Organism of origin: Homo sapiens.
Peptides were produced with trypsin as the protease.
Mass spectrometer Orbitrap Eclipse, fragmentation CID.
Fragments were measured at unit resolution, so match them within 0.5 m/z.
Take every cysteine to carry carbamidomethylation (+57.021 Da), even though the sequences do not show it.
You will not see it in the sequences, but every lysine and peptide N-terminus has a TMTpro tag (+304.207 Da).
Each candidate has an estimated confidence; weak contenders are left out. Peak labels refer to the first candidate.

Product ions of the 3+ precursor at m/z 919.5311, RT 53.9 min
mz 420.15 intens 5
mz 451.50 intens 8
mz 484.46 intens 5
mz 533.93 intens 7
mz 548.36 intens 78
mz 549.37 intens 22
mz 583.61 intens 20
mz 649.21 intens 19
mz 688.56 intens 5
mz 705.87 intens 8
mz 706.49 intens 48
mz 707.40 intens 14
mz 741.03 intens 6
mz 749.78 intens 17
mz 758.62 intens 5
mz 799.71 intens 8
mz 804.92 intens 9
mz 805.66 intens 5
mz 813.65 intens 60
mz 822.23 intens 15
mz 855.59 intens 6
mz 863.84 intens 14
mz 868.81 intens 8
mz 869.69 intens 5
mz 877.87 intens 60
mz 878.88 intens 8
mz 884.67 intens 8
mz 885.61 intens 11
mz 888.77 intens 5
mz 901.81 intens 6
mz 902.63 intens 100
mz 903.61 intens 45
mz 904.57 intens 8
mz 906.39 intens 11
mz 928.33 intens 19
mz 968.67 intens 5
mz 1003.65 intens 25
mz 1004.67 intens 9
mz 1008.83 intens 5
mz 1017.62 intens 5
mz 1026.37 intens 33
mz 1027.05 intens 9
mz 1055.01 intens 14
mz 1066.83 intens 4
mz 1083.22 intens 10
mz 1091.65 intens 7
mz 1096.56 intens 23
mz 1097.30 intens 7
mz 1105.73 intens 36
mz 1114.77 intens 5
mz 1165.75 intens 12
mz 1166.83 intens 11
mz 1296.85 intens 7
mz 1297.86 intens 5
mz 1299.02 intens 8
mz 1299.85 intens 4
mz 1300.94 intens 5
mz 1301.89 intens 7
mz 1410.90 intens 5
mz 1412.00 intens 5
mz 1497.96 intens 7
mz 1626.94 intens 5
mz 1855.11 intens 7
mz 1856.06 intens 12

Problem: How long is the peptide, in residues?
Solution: It contains 17 residues.

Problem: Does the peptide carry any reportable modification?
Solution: No, nothing to report.

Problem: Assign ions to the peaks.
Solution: 548.36: y2; 706.49: y4; 805.66: y5; 902.63: y6; 1003.65: y7; 484.46: b3²⁺; 1066.83: b4; 533.93: b4²⁺; 1165.75: b5; 583.61: b5²⁺; 1296.85: b6; 649.21: b6²⁺; 1410.90: b7; 705.87: b7²⁺; 1497.96: b8; 749.78: b8²⁺; 813.65: b9²⁺; 877.87: b10²⁺; 1855.11: b11; 928.33: b11²⁺; 1026.37: b13²⁺; 1055.01: b14²⁺; 884.67: y6-H2O; 885.61: y6-NH3; 804.92: b9-NH3²⁺ or b9-H2O²⁺; 1096.56: b15-H2O²⁺ or b15-NH3²⁺; 549.37: y2 iso1; 707.40: y4 iso1; 903.61: y6 iso1; 1004.67: y7 iso1; 1166.83: b5 iso1; 1297.86: b6 iso1; 1412.00: b7 iso1

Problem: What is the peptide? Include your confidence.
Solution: KTEVVMNSQQTPVGTPK
Probability: 99%

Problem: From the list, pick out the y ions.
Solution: y2, y4, y5, y6 and y7.